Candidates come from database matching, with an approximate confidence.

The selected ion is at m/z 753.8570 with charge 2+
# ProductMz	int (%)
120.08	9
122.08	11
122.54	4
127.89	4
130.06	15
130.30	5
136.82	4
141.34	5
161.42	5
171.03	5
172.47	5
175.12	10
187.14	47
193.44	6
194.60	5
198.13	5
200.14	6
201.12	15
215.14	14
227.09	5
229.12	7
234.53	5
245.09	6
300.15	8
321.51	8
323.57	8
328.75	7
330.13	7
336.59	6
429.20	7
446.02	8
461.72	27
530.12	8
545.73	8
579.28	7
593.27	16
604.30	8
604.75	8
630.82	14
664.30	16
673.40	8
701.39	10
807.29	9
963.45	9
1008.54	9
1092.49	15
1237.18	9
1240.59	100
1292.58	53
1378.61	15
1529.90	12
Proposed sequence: TIAEEDAIAAESMR
Est. probability: 90%
Lower-ranked matches: none found
Molecular formula: C61H103N17O25S
Precursor mass error: -2.5 ppm
Cleavages seen: 6 of 13
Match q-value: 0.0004
Measured neutral mass: 1505.699 Da
What each peak is: 175.12 -> y1, 187.14 -> a2, 215.14 -> b2, 300.15 -> DAI internal, 330.13 -> AEE internal, 429.20 -> EDAI internal, 593.27 -> y5, 664.30 -> y6, 963.45 -> y9, 1092.49 -> y10, 1292.58 -> y12

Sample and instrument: The sample comes from Arabidopsis thaliana. Sample details: strain: Col-0; extract: anti-YFP co-immunoprecipitate. The proteins were cleaved with trypsin. MS/MS acquired on Q Exactive. Processing: isotope clusters collapsed and converted to charge 1; other peaks left as measured.